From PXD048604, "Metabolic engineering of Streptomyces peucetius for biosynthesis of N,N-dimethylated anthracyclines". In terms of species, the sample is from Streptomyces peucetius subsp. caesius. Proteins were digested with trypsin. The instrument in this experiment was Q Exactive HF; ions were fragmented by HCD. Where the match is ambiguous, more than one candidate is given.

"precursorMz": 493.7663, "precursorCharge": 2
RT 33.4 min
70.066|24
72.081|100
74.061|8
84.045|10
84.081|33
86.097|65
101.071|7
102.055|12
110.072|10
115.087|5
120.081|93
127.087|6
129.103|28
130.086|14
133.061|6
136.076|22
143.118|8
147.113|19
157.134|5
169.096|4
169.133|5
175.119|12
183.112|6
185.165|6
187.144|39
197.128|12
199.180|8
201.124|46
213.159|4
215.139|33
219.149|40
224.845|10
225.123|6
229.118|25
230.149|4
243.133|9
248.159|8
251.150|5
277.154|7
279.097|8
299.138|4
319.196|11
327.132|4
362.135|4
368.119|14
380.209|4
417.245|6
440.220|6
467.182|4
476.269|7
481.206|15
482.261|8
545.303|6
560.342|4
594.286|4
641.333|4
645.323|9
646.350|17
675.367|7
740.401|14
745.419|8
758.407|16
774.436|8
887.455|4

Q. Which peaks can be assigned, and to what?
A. 147.11 y1 | 248.16 y2 | 319.20 y3 | 482.26 y4 | 645.32 y5 | 758.41 y6 | 887.46 y7 | 229.12 b2 | 129.10 y1-H2O | 130.09 y1-NH3 | 230.15 y2-H2O | 740.40 y6-H2O | 201.12 a2 | 440.22 internal LYY | 72.08 Imm-V | 74.06 Imm-T | 84.05 Imm-E-H2O | 84.08 Imm-K-NH3 | 86.10 Imm-L/I | 102.06 Imm-E | 136.08 Imm-Y

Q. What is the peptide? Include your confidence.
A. VELYYATK
Confidence: 0.99
Lower-ranked matches: nothing close

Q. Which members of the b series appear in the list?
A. b2.

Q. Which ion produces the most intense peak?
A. The peak at m/z 72.081 belongs to Imm-V, i.e. the immonium ion of valine.